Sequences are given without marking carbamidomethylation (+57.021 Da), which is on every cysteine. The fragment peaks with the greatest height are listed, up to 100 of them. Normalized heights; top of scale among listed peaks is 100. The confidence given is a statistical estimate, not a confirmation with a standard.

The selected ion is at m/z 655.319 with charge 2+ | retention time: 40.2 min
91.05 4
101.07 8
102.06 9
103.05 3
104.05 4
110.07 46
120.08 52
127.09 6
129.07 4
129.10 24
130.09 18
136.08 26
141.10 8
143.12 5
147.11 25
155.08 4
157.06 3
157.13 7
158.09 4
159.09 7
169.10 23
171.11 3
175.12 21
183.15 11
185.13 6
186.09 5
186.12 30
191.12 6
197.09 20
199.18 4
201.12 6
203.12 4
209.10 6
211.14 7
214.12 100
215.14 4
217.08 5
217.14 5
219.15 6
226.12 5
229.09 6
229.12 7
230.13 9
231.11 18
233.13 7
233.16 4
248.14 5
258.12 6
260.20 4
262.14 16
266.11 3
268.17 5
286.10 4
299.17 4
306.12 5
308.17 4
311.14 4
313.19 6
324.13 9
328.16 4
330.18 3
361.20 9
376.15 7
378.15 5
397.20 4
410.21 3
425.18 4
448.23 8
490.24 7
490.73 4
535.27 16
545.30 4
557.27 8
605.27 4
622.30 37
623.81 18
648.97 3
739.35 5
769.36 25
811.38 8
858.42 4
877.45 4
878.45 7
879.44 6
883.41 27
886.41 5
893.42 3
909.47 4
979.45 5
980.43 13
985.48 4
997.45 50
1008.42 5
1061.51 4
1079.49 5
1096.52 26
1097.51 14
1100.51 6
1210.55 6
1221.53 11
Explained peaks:
* 175.12 = y1 +R
* 361.20 = y2 +W
* 448.23 = y3 +S
* 535.27 = y4 +S
* 622.30 = y5 +S
* 769.36 = y6 +F
* 883.41 = y7 +N
* 997.45 = y8 +N
* 1096.52 = y9 +V
* 1210.55 = y10 +N
* 214.12 = b2 +VN
* 313.19 = b3 +V
* 158.09 = y1-NH3
* 605.27 = y5-NH3
* 979.45 = y8-H2O
* 980.43 = y8-NH3
* 1079.49 = y9-NH3
* 197.09 = b2-NH3
* 410.21 = b4-NH3
* 186.12 = a2
* 229.09 = int NN
* 328.16 = int NVN
* 120.08 = Imm-F
* 159.09 = Imm-W
Top candidate: VNVNNFSSSWR 0.99
Mods: none | Elemental formula: C57H84N18O18 | Theoretical neutral mass: 1308.6211 Da | Explained intensity: 45% | Bond coverage: 10 of 10 | Precursor neutral mass: 1308.623 Da

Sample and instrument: The proteins were cleaved with trypsin. Fragmentation: HCD.